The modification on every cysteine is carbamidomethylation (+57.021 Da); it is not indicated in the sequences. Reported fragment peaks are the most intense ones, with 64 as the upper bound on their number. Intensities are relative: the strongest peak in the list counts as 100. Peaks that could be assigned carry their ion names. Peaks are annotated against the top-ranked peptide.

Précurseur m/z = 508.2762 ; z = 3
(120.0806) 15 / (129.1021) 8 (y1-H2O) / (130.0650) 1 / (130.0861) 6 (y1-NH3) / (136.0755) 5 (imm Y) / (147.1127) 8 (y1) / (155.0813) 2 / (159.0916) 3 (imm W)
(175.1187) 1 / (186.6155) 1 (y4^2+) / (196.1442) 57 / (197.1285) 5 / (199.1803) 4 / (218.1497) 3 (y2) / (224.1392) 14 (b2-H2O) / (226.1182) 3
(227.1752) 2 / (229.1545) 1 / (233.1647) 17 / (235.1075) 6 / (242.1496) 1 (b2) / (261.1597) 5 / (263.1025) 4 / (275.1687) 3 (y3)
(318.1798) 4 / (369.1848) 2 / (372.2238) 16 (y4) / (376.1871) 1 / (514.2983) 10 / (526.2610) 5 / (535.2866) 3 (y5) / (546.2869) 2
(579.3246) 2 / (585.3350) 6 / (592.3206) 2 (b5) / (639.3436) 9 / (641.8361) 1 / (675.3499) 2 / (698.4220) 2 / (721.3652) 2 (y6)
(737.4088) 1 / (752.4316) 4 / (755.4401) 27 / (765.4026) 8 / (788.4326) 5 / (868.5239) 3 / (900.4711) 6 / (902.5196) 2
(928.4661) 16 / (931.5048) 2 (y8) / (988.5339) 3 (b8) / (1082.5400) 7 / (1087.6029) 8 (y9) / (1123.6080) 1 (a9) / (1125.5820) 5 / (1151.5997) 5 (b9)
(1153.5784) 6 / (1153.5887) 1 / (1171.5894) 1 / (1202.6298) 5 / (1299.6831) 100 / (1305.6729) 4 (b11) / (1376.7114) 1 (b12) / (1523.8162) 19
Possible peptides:
- QIPD[Dehydrated]RPLWYPGAK, 65%
Observed mass: 1521.807 Da

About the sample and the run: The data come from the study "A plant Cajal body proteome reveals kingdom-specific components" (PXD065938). Species sampled: Nicotiana benthamiana. Recorded for this sample: material: leaf nuclear fractions and isolated Cajal bodies; extract: fluorescence-activated sorted nuclei and particles, crosslink reversed; method: label-free, Orbitrap Exploris 480, top20 HCD; pooled peak list. The proteins were cleaved with trypsin. Charge deconvolution was applied to those fragments whose charge was readable.